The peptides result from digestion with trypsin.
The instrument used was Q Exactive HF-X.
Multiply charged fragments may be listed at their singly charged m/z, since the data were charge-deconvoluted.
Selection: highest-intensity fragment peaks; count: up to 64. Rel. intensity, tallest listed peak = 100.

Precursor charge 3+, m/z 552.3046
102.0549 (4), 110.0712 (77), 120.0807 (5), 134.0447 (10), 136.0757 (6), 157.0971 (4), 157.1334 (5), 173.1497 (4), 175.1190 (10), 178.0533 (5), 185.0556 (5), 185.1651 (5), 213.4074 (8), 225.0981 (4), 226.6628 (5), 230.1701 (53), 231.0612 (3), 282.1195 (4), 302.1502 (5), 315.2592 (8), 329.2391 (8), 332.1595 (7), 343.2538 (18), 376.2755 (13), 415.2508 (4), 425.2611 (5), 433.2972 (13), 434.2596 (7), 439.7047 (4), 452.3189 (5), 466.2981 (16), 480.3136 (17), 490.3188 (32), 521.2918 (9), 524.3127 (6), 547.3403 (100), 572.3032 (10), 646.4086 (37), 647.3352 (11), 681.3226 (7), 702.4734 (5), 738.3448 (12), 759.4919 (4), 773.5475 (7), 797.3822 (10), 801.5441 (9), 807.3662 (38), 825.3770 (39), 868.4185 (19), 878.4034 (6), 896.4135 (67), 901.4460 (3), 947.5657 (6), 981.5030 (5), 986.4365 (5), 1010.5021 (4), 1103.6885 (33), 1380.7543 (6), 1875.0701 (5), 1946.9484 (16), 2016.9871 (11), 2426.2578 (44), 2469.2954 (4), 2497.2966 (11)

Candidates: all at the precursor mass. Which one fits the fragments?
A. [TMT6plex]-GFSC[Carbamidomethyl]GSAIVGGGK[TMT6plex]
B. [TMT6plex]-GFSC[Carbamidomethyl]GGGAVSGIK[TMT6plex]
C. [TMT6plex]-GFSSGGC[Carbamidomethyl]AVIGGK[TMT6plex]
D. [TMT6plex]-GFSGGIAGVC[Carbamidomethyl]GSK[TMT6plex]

A: [TMT6plex]-GFSC[Carbamidomethyl]GSAIVGGGK[TMT6plex]. Matched b and y ions per candidate: 12 for A, 5 for B, 6 for C and 3 for D.

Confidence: 0.99
Fragment annotation: 120.0807 is F immonium | 157.0971 is internal VG | 230.1701 is intact tag | 376.2755 is y1 | 433.2972 is y2 | 434.2596 is b2 | 490.3188 is y3 | 521.2918 is b3 | 547.3403 is y4 | 646.4086 is y5 | 681.3226 is b4 | 738.3448 is b5 | 759.4919 is y6 | 797.3822 is a6 | 807.3662 is b6-H2O | 825.3770 is b6 | 868.4185 is a7 | 878.4034 is b7-H2O | 896.4135 is b7